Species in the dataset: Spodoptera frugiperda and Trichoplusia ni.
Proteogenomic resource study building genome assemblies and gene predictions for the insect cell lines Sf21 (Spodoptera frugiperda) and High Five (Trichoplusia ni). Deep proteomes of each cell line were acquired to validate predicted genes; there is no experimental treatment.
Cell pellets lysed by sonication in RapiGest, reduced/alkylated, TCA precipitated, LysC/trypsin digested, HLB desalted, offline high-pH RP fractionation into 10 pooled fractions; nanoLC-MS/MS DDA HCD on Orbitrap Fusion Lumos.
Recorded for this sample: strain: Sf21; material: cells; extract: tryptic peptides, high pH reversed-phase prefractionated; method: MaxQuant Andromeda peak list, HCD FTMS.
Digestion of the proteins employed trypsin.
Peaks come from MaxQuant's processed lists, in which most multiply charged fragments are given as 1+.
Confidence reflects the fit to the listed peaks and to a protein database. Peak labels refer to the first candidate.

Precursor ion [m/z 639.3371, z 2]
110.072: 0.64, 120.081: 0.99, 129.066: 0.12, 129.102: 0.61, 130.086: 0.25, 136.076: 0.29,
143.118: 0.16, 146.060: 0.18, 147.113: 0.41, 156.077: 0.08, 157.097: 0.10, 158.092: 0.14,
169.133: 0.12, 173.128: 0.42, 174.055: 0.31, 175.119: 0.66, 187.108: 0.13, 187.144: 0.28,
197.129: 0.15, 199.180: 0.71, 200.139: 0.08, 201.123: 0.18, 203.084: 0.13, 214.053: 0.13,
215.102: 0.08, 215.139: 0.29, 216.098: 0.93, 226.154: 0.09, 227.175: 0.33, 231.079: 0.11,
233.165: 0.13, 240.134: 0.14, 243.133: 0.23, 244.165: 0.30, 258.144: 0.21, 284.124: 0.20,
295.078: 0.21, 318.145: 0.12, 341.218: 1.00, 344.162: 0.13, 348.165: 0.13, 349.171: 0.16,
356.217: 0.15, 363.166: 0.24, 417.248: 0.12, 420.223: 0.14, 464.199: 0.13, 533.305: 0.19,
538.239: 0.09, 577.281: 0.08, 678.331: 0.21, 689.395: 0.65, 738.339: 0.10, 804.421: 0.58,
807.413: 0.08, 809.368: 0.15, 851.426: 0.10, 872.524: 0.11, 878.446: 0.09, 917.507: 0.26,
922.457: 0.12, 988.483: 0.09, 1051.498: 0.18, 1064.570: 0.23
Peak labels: 147.113 y1 +K | 349.171 y3 +SD | 464.199 y4 +D | 577.281 y5 +L | 678.331 y6 +T | 809.368 y7 +M | 922.457 y8 +L | 1051.498 y9 +E | 227.175 b2 +IL | 356.217 b3 +E | 129.102 y1-H2O | 130.086 y1-NH3 | 199.180 a2
Sequence: ILELMTLDSDK (confidence 99%)
Mods: none | Molecular formula: C55H96N12O20S | Calculated monoisotopic mass: 1276.6585 Da | Mass error: +0.9 ppm | Matched intensity: 22% | Bond coverage: 8 of 10 | Protein match: SFRICE_014381 (LOC118264435, A0A2H1WTJ1) | Taxon: Spodoptera frugiperda | Precursor neutral mass: 1276.660 Da